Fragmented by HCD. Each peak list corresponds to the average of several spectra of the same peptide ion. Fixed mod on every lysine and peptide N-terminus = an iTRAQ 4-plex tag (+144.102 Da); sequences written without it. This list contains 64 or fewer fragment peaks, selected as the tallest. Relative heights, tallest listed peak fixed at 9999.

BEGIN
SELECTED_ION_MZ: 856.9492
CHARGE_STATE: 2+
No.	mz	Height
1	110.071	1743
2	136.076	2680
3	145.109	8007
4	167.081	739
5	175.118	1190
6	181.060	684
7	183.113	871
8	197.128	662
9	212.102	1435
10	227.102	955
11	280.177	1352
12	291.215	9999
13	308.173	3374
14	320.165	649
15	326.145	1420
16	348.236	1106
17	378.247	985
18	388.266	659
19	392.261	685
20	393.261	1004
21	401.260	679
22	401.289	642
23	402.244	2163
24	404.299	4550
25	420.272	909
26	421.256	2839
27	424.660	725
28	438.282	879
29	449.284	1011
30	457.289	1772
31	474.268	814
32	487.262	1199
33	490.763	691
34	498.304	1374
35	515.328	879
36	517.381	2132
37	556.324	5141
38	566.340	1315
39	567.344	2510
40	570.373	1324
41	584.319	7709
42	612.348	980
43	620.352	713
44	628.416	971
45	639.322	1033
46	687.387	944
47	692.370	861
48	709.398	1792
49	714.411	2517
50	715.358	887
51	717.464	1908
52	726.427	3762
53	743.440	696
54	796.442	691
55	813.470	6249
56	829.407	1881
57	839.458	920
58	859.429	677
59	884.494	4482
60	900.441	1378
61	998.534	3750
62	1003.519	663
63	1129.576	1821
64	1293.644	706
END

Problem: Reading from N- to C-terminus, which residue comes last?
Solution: Arginine, symbol R.

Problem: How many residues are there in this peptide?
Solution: Its length is 13 residues.

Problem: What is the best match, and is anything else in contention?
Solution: YIYMNASPNNIIR [near certain]

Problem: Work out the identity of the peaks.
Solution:
mz,ion
175.118,y1+
401.289,y3+
515.328,y4+
726.427,y6+
813.470,y7+
884.494,y8+
998.534,y9+
1129.576,y10+
308.173,b1+
421.256,b2+
584.319,b3+
715.358,b4+
829.407,b5+
900.441,b6+
498.304,y4-NH3+
612.348,y5-NH3+
709.398,y6-NH3+
796.442,y7-NH3+
490.763,y9-H2O++
280.177,a1+
393.261,a2+
556.324,a3+
212.102,int PN
326.145,int PNN
136.076,immonium Y
145.109,cleaved tag

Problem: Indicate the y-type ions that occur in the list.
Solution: y1, y3, y4, y6, y7, y8, y9 and y10.